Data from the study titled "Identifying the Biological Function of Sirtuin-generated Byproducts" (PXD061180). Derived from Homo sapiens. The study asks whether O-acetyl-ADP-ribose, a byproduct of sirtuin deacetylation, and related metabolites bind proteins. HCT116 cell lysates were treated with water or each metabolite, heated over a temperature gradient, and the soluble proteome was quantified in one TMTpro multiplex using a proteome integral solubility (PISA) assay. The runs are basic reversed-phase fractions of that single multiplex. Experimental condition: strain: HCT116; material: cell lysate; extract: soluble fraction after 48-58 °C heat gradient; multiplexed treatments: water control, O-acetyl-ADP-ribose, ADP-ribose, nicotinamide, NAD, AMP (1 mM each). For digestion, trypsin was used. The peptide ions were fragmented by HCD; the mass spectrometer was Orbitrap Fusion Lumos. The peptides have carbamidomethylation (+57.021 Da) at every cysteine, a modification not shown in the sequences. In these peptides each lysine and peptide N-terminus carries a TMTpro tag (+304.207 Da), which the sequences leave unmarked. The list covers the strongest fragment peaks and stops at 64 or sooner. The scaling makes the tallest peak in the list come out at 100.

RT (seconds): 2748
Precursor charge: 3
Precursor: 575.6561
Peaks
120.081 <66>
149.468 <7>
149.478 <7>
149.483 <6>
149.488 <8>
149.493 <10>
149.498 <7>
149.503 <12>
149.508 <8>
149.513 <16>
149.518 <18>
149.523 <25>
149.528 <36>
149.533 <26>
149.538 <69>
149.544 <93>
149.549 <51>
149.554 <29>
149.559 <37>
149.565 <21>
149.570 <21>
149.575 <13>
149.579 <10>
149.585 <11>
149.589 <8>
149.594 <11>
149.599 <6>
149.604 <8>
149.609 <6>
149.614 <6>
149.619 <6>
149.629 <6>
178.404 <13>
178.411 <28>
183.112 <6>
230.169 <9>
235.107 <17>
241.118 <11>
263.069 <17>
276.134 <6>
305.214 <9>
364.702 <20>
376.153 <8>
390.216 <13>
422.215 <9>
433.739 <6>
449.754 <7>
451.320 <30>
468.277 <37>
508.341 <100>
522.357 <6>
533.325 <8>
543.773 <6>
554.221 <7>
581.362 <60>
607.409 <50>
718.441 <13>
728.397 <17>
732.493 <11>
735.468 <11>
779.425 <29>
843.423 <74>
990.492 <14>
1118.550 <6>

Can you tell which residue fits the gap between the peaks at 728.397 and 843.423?
The two peaks differ by 115.026; this matches aspartate (D), residue mass 115.027.

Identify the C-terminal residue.
That is lysine (K).

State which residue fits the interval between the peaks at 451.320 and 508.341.
The gap equals 57.021 and corresponds to glycine (G), which has a residue mass of 57.021.

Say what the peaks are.
- 451.320: y1
- 508.341: y2
- 607.409: y3
- 735.468: y4
- 468.277: b1
- 581.362: b2
- 728.397: b3
- 843.423: b4
- 990.492: b5
- 1118.550: b6
- 718.441: y4-NH3
- 779.425: b4-CH4SO
- 376.153: int(IM(+15.99)D)
- 120.081: imm. F
- 305.214: whole tag

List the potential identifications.
YIM(+15.99)DFQVGK (secure)

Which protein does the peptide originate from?
Retinol-binding protein 1 (RBP1, P09455), residues 61 to 69.

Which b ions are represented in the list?
b1, b2, b3, b4, b5 and b6.